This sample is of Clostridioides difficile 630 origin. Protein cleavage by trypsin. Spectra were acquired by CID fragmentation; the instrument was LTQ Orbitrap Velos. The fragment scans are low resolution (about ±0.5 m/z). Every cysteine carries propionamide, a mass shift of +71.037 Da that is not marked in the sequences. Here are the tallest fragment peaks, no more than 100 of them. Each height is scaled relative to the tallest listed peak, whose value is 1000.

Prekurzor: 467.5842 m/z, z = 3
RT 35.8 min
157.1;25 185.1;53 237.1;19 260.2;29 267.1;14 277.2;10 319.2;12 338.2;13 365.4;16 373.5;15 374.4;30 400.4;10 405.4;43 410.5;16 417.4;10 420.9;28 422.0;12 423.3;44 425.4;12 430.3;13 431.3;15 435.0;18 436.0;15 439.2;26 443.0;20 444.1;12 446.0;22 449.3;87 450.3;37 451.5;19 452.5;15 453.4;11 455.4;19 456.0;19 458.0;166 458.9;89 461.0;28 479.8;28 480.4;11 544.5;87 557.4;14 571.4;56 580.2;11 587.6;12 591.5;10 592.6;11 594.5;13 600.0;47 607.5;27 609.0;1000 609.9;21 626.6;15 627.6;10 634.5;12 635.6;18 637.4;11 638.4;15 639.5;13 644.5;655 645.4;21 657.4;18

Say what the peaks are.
{"y2": 260.2, "y7(2+)": 423.3, "y8(2+)": 479.8, "y9(2+)": 544.5, "y10(2+)": 609.0, "y11(2+)": 644.5, "b2": 185.1, "b4": 443.0, "b10(2+)": 571.4, "a2": 157.1}

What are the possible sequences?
{"IAEELGNREEIK": 0.99}

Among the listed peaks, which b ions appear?
b2, b4 and b10.

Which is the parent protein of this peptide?
Cell wall protein cwp22 (cwp22, Q183E7), residues 457 to 468.

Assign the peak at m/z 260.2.
The ion at m/z 260.2 is y2, corresponding to the last 2 residues (IK), charge 1+.

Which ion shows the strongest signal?
The identity of the m/z 609.0 peak is y10(2+): the last 10 residues (EELGNREEIK), charge 2+.